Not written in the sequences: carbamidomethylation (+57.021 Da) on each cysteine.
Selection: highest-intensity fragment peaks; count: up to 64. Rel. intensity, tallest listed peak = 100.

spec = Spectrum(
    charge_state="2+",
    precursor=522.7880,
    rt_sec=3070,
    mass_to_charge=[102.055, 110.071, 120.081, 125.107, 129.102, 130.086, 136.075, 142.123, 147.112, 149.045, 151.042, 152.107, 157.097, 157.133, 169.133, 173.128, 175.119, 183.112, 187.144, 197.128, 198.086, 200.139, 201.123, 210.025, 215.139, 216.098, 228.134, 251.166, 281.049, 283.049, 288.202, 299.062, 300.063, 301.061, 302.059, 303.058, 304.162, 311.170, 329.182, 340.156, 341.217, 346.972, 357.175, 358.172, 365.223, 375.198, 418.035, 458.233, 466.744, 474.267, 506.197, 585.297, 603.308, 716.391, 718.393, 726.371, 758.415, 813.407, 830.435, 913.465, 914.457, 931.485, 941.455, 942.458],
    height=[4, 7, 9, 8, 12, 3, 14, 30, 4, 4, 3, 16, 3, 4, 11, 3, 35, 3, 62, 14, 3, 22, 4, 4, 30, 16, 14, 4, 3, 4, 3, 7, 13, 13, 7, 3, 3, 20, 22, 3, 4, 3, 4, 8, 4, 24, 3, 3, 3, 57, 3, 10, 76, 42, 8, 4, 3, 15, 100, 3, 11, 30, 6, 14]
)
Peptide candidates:
1. LTNLEVAER (confident, 99%)
Modifications: none
Molecular formula: C44H77N13O16
Error: +0.3 ppm
Explained intensity: 71%
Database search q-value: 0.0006
Measured neutral mass: 1043.561 Da
Peaks accounted for:
| m/z | ion |
|---|---|
| 830.435 | y7 |
| 603.308 | y5 |
| 187.144 | a2 |
| 474.267 | y4 |
| 716.391 | y6 |
| 175.119 | y1 |
| 215.139 | b2 |
| 931.485 | y8 |
| 375.198 | y3 |
| 329.182 | b3 |
| 200.139 | internal-NL-CO |
| 311.170 | b3-H2O |
| 216.098 | internal-TN |
| 813.407 | y7-NH3 |
| 228.134 | internal-NL |
| 197.128 | b2-H2O |
| 914.457 | y8-NH3 |
| 585.297 | y5-H2O |
| 358.172 | y3-NH3 |
| 357.175 | internal-NLE |
| 102.055 | immonium E |
| 913.465 | y8-H2O |
| 304.162 | y2 |
| 198.086 | internal-TN-H2O |

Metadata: The protease here was trypsin. Mass spectrometer: Q Exactive HF. Fragmentation method: HCD.